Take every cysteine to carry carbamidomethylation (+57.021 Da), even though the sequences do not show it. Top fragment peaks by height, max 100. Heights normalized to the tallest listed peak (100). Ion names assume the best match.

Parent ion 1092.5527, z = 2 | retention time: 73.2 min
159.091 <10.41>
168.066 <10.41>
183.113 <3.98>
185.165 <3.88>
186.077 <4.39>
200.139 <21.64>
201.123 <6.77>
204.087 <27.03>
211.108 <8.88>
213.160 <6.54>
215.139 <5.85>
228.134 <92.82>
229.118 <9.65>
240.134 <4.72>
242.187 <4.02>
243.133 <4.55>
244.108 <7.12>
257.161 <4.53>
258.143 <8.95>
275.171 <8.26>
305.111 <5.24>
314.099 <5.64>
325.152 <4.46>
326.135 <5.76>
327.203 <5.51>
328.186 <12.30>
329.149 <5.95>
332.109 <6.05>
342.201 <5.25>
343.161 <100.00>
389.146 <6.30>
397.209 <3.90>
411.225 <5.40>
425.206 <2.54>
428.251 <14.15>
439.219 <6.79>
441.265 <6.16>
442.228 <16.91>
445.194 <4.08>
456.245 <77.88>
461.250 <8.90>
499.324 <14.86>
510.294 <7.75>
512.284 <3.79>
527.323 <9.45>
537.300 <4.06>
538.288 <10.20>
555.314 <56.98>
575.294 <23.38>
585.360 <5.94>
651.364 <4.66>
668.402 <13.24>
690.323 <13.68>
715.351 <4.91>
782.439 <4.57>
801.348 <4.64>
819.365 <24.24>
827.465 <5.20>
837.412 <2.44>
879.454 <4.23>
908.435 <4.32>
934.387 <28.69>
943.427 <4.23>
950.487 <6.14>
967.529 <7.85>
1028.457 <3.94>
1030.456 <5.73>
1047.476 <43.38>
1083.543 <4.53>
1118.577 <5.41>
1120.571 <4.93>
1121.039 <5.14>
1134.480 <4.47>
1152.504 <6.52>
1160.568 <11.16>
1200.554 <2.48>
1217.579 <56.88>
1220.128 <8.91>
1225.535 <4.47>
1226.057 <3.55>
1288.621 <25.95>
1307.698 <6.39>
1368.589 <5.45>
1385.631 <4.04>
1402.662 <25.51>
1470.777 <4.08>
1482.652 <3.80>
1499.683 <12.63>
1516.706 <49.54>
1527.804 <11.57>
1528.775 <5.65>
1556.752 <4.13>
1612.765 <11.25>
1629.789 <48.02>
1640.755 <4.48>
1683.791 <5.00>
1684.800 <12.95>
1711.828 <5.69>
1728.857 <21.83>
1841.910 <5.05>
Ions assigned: 275.171: y2 +QK; 461.250: y3 +W; 575.294: y4 +N; 690.323: y5 +D; 819.365: y6 +E; 934.387: y7 +D; 1047.476: y8 +L; 1160.568: y9 +I; 1217.579: y10 +G; 1288.621: y11 +A; 1402.662: y12 +N; 1516.706: y13 +N; 1629.789: y14 +I; 1728.857: y15 +V; 228.134: b2 +NL; 343.161: b3 +D; 456.245: b4 +I; 555.314: b5 +V; 668.402: b6 +I; 782.439: b7 +N; 967.529: b9 +NA; 257.161: y2-H2O; 258.143: y2-NH3; 801.348: y6-H2O; 1030.456: y8-NH3; 1200.554: y10-NH3; 1385.631: y12-NH3; 1499.683: y13-NH3; 1612.765: y14-NH3; 1711.828: y15-NH3; 211.108: b2-NH3; 325.152: b3-H2O; 326.135: b3-NH3; 439.219: b4-NH3; 537.300: b5-H2O; 538.288: b5-NH3; 879.454: b8-NH3; 950.487: b9-NH3; 200.139: a2; 428.251: a4; 527.323: a5; 1083.543: prec-H2O 2+; 185.165: int(IV-CO); 201.123: int(LD-CO); 213.160: int(IV); 229.118: int(LD); 327.203: int(VIN); 328.186: int(DIV); 342.201: int(LDI); 159.091: imm. W
What it could be:
#1 NLDIVINNAGILDEDNWQK - 99%
Elemental formula: C95H150N26O33 | Theoretical neutral mass: 2183.0859 Da | Precursor error: +2.3 ppm | Bonds covered: 16 of 18 | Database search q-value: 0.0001 | Precursor neutral mass: 2183.091 Da | Residues whose order the peaks leave open: N1-L2, Q18-K19

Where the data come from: The biological source of the sample is Psylliodes chrysocephalus. Proteins were cut into peptides with trypsin. The fragmentation method was HCD, and the measurements were made on Q Exactive.